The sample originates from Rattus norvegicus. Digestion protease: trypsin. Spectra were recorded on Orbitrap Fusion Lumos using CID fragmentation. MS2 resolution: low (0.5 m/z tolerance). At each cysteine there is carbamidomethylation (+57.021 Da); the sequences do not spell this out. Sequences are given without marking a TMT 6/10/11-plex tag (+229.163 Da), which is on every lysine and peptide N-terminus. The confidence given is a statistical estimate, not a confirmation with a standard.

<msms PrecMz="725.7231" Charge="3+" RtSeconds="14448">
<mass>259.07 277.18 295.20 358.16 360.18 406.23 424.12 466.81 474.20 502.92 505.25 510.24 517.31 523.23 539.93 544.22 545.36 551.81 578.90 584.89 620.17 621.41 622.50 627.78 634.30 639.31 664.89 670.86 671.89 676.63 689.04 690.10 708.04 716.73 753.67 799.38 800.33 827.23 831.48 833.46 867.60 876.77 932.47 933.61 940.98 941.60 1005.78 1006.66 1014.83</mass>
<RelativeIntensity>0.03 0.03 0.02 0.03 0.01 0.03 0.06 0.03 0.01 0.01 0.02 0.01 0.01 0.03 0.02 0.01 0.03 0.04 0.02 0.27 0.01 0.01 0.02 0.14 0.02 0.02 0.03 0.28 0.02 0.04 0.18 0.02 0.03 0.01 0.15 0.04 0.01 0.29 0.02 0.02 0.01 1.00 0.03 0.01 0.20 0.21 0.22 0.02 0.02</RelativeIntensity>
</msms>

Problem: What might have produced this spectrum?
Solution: VFIEDVSKEFVEEF, confident, 99%

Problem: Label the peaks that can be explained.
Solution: 277.18 is y2-H2O | 406.23 is y3-H2O | 424.12 is y3 | 505.25 is y4-H2O | 523.23 is y4 | 622.50 is y8++ | 689.04 is b8++ | 753.67 is b9++ | 799.38 is y6 | 800.33 is y6 isotope | 827.23 is b10++ | 876.77 is b11++ | 932.47 is b6 | 933.61 is b6 isotope | 940.98 is b12++ | 1005.78 is b13++

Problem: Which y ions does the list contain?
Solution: y3, y4, y6 and y8.

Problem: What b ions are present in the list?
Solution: b6, b8, b9, b10, b11, b12 and b13.